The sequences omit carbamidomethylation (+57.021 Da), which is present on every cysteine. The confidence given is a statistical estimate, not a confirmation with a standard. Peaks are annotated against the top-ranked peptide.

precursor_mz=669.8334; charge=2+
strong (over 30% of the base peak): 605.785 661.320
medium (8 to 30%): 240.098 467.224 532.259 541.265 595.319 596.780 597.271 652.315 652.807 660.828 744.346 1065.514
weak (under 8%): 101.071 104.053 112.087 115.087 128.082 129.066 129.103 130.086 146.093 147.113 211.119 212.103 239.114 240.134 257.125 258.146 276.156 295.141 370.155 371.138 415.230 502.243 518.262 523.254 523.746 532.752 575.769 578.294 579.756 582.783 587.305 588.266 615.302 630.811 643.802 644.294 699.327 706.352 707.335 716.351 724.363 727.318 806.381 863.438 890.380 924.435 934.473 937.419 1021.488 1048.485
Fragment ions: 101.07: a1, 104.05: imm M, 112.09: imm R-NH3, 129.10: y1-H2O, 130.09: y1-NH3, 147.11: y1, 239.11: b2-H2O, 240.10: b2-NH3, 257.13: b2, 258.15: y2-H2O, 276.16: y2, 370.16: b3-H2O, 371.14: b3-NH3, 415.23: y3-NH3, 523.25: b8-H2O 2+, 523.75: b8-NH3 2+, 532.26: b8 2+, 578.29: y4-NH3, 587.31: a5, 588.27: b9-NH3 2+, 595.32: y4, 596.78: b9 2+, 615.30: b5, 660.83: precursor-H2O 2+, 661.32: precursor-NH3 2+, 706.35: y5-H2O, 707.34: y5-NH3, 716.35: a6, 724.36: y5, 727.32: b6-NH3, 744.35: b6, 863.44: y6-NH3, 890.38: b7-NH3, 934.47: y7-NH3, 1065.51: y8-NH3
Candidate sequences:
#1 QQMAREYREK [secure]
Theoretical neutral mass: 1337.6510 Da; Matched intensity: 50%; Backbone bonds with an ion: 5 of 9; Observed mass: 1337.652 Da

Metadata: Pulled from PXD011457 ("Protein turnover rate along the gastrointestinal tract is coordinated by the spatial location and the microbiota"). Species sampled: Mus musculus. The proteins underwent trypsin digestion. MS2 fragmentation method: HCD.